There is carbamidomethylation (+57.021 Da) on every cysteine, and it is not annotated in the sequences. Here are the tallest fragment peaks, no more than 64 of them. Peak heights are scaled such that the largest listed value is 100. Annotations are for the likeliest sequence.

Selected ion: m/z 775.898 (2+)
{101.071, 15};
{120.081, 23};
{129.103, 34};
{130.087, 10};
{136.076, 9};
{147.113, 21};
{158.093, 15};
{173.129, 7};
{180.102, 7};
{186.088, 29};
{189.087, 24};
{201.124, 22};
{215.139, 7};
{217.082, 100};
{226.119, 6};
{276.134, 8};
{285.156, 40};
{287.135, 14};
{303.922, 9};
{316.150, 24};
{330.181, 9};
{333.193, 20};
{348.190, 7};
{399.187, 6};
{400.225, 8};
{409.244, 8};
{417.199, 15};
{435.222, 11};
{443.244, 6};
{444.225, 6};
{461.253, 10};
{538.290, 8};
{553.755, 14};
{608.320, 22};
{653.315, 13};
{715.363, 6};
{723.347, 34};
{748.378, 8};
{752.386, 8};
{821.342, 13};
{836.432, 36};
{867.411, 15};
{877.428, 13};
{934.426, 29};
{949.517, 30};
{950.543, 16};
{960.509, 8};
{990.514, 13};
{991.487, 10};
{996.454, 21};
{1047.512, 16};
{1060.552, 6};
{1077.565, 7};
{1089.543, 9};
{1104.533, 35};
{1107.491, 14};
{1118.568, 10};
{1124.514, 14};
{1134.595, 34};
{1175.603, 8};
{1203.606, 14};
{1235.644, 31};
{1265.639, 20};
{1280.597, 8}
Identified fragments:
Q immonium 101.071
F immonium 120.081
y1-H2O 129.103
y1-NH3 130.087
y1 147.113
GQ-CO internal 158.093
VT-CO internal 173.129
GQ internal 186.088
a2 189.087
VT internal 201.124
b2 217.082
FQ internal 276.134
TGQ internal 287.135
b3 316.150
y2 333.193
b4-H2O 399.187
b4 417.199
y3-H2O 443.244
y3-NH3 444.225
y3 461.253
y4 608.320
b7 715.363
y5 723.347
y6 836.432
y7 949.517
y8-NH3 1060.552
y8 1077.565
y9 1134.595
y10 1235.644
Top hit: SEVTGQLIDFQWK
Certainty: confident
Close rivals: none close
Mods: none; Elemental formula: C71H107N17O22; Explained intensity: 58%; Bonds covered: 11 of 12; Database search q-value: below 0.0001; Protein: COMM domain-containing protein 6 (Commd6, Q3V4B5); Position in protein: 15-27; Species: Mus musculus; Order not shown by the fragments: S1-E2
Looks chimeric with: ADYDREALLGVQEDVDEYVK (3+), giving y3 409.244, y4 538.290, y5 653.315, y6 752.386, b7 821.342, y7 867.411, b8 934.426, y8 996.454, b9 1047.512, b10 1104.533, y9 1124.514, b11 1203.606, y11 1280.597

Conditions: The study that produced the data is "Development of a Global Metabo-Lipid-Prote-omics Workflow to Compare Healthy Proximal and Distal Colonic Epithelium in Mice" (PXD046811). Sample origin: Mus musculus. Conditions of this sample: genotype: wild type; health: healthy. Peptides were generated by digestion with trypsin. The instrument in this experiment was Q Exactive HF-X; ions were fragmented by HCD.